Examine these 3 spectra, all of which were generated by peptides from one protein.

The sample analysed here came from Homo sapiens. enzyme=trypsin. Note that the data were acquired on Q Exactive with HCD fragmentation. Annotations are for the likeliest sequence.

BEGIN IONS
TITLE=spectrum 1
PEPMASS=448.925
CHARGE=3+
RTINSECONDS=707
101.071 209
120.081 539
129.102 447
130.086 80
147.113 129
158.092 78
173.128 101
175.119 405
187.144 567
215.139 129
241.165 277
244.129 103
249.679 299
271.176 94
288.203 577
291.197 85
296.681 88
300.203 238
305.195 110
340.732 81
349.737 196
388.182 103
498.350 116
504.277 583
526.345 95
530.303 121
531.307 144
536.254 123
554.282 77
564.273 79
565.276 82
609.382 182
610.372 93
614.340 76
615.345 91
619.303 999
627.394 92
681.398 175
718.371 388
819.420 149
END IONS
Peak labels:
y1 +R 175.119
y2 +I 288.203
y4 +SE 504.277
y5 +D 619.303
y6 +V 718.371
y7 +T 819.420
b4 526.345
b5 +T 627.394
y1-NH3 158.092
y2-NH3 271.176
y4-NH3^2 244.129
b5-H2O 609.382
b5-NH3 610.372
b5-H2O^2 305.195
a4 498.350
int. IT-CO 187.144
int. IT 215.139
imm(Q) 101.071
Best candidate: KRQITVDSEIR - 0.99

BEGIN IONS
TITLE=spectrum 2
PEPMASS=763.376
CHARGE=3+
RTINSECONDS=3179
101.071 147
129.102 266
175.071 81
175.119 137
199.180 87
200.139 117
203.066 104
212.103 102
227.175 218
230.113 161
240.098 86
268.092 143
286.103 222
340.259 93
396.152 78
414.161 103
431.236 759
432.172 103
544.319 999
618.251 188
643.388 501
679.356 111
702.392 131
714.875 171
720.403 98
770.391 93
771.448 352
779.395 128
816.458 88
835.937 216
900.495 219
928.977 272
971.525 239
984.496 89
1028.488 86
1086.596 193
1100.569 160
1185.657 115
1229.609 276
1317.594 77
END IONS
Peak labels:
y1 +R 175.119
y4 +GQA 431.236
y5 +L 544.319
y6 +V 643.388
y7 +Q 771.448
y8 +E 900.495
y9 +A 971.525
y10 +E 1100.569
y11 +E 1229.609
y12^2 +K 679.356
y13^2 +A 714.875
y14^2 +E 779.395
y15^2 +L 835.937
y16^2 +W 928.977
b2 +DS 203.066
b4 +TQ 432.172
b5 +W 618.251
b11 1317.594
y14-H2O^2 770.391
y17-NH3^2 984.496
b3-H2O 286.103
b4-H2O 414.161
a2 175.071
int. AK 200.139
int. TQ-H2O 212.103
int. TQ 230.113
imm(Q) 101.071
Best candidate: DSTQWLEAKEEAEQVLGQAR - 0.99

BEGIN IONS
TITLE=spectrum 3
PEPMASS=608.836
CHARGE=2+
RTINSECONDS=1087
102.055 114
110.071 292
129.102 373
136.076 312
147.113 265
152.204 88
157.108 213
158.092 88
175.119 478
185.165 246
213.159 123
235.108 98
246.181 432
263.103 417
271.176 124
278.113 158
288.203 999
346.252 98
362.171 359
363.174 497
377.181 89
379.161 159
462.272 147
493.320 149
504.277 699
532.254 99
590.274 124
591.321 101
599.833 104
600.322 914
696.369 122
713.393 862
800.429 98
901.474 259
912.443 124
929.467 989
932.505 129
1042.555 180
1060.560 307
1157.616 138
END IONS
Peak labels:
y1 +R 175.119
y2 +I 288.203
y4 +SE 504.277
y8 932.505
y9 +Q 1060.560
b6 713.393
b7 +S 800.429
b8 +E 929.467
b9 +I 1042.555
y1-H2O 157.108
y1-NH3 158.092
y2-NH3 271.176
b6-NH3 696.369
b8-NH3 912.443
a8 901.474
precursor-H2O^2 599.833
precursor-NH3^2 600.322
imm(E) 102.055
Best candidate: RQITVDSEIR - 0.99

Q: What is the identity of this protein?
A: Dystrophin (DMD, P11532).